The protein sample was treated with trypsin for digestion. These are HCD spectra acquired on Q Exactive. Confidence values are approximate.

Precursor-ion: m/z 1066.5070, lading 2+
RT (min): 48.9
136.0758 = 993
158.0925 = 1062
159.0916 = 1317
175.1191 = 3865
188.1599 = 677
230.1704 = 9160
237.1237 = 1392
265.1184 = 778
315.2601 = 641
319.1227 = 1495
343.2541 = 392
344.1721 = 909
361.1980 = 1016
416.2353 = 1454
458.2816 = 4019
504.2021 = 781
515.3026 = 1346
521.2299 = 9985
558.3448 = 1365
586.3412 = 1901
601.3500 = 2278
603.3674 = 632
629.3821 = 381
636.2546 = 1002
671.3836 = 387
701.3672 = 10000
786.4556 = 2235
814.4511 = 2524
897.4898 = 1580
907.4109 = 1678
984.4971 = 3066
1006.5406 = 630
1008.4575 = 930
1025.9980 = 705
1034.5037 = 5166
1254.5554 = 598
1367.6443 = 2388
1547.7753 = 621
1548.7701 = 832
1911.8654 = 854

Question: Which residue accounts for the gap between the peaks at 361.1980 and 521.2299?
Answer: Measured gap 160.0319 versus residue mass 160.0306: a match to cysteine (C) with carbamidomethylation.

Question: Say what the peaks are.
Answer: y1 175.1191, y2 361.1980, y3 521.2299, y4 636.2546, y7 907.4109, y8 1008.4575, b1 458.2816, b2 515.3026, b3 586.3412, b4 701.3672, b5 814.4511, y1-17 158.0925, y2-17 344.1721, y3-17 504.2021, y10-64 1254.5554, y11-64 1367.6443, b6-64 897.4898, b12-64 1547.7753, a3 558.3448, a5 786.4556, p-64^2 1034.5037, YT-28 internal 237.1237, YT internal 265.1184, Imm-Y 136.0758, Imm-W 159.0916, intact tag 230.1704, b12-64 M+1 1548.7701

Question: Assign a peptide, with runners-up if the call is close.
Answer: [+229.1629]-K[+100.0160]GADIM[+15.9949]YTGTLDC[+57.0215]WR - 90%

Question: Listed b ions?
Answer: b1, b2, b3, b4 and b5.

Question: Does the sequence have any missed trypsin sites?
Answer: Count: 0.